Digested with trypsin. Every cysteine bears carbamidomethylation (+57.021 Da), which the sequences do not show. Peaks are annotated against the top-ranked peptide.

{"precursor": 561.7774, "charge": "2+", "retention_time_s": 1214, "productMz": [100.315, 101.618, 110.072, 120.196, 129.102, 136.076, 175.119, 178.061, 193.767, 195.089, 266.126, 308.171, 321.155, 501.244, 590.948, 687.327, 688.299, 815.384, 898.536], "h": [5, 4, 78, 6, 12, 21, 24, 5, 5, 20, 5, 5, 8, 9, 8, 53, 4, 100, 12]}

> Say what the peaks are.
110.072 imm(H), 136.076 imm(Y), 175.119 y1, 195.089 int GH, 266.126 int HQ, 308.171 b3, 321.155 y2-NH3, 501.244 y3, 687.327 y4, 815.384 y5

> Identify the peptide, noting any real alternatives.
- IGHQWYYR 95%

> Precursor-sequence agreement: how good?
We calculate m/z 561.7776, so the error is -0.4 ppm.

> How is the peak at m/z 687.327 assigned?
The ion at m/z 687.327 is y4, corresponding to the last 4 residues (WYYR), charge 1+.

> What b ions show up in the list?
b3.

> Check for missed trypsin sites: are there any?
Missed sites: 0.